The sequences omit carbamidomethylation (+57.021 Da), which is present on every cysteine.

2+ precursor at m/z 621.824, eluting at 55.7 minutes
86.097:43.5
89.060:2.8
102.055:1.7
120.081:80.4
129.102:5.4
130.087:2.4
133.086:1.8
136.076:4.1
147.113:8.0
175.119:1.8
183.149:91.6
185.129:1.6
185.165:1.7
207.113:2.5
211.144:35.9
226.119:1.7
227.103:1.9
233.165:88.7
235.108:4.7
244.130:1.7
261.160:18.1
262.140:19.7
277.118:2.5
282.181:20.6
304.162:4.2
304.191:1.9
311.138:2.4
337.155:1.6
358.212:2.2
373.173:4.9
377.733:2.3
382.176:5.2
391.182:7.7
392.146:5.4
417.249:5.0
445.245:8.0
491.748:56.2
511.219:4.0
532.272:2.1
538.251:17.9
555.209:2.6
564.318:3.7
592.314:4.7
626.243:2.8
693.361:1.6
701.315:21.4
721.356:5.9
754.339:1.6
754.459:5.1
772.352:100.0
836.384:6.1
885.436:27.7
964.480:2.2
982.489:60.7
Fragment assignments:
- imm L/I, 86.097
- imm E, 102.055
- imm F, 120.081
- y1-H2O, 129.102
- y1-NH3, 130.087
- imm Y, 136.076
- y1, 147.113
- internal LP-CO, 183.149
- internal IA, 185.129
- internal AY-CO, 207.113
- internal LP, 211.144
- a2, 233.165
- internal AY, 235.108
- y2-H2O, 244.130
- b2, 261.160
- y2, 262.140
- internal FE, 277.118
- internal PIA, 282.181
- internal YF, 311.138
- b3, 358.212
- y3-H2O, 373.173
- internal AYF, 382.176
- y3, 391.182
- internal FED, 392.146
- internal PIAY, 445.245
- y8^2, 491.748
- internal AYFE, 511.219
- y4, 538.251
- internal YFED, 555.209
- internal PIAYF, 592.314
- y5, 701.315
- internal PIAYFE, 721.356
- y6-H2O, 754.339
- y6, 772.352
- y7, 885.436
- y8-H2O, 964.480
- y8, 982.489
Proposed peptides:
1. FLPIAYFEDK (99%)
Share of listed intensity explained: 94% | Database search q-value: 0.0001 | Source protein: Probable branched-chain-amino-acid aminotransferase (ilvE, P54691) | Location: 4-13 | Species: Synechocystis sp. | Order not shown by the fragments: F1-L2

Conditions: Organism(s): Synechocystis sp. PCC 6803 substr. GT-I. The sample: strain: PCC 6803 substrain GT-I; material: cells; medium: BG-11; setting: turbidostat photobioreactor, artificial day-night light regime, 7% CO2. Digestion: trypsin. Which instrument and fragmentation? Q Exactive HF and HCD.